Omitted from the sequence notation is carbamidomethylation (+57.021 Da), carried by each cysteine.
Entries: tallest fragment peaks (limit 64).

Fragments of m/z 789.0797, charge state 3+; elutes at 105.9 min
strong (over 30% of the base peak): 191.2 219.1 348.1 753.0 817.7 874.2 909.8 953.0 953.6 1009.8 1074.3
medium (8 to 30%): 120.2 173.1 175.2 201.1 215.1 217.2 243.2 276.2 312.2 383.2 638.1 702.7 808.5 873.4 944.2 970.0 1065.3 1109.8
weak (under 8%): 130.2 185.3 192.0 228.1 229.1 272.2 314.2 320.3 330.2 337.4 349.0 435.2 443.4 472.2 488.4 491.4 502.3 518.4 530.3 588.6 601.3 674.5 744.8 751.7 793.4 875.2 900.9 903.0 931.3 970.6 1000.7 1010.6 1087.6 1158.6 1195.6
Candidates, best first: {"FAELSALETEVATLSERLETR": "high"}
Modifications: none
Formula: C102H169N27O37
Theoretical neutral mass: 2364.2173 Da
Mass error: +0.0 ppm
Bonds covered: 15 of 20
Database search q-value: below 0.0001
Organism: Mycolicibacterium smegmatis
Measured neutral mass: 2364.217 Da
Matched peaks: 120.2 = Imm-F, 175.2 = y1, 191.2 = a2, 201.1 = b2-H2O, 219.1 = b2, 276.2 = y2, 320.3 = a3, 330.2 = b3-H2O, 348.1 = b3, 443.4 = b4-H2O, 518.4 = y4, 530.3 = b5-H2O, 588.6 = y10^2, 601.3 = b6-H2O, 638.1 = y11^2, 674.5 = y5, 702.7 = y12^2, 753.0 = y13^2, 808.5 = y14-H2O^2, 817.7 = y14^2, 873.4 = y7-NH3, 874.2 = y15^2, 909.8 = y16^2, 944.2 = y17-H2O^2, 953.0 = y17^2, 1009.8 = y18^2, 1065.3 = y19-H2O^2, 1074.3 = y19^2, 1109.8 = y20^2, 1158.6 = y10-NH3

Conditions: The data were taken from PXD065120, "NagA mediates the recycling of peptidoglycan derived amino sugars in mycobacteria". Organism: Mycolicibacterium smegmatis. Cells grown in 7H9 to OD600 0.8, lysed by lysozyme, bead-beating and sonication; proteins run briefly on SDS-PAGE, in-gel trypsin digestion; nanoLC on Orbitrap Fusion, HCD, label-free. Enzyme used for proteolysis: trypsin. The instrument in this experiment was Orbitrap Fusion. Expect fragment mass errors of up to 0.5 m/z.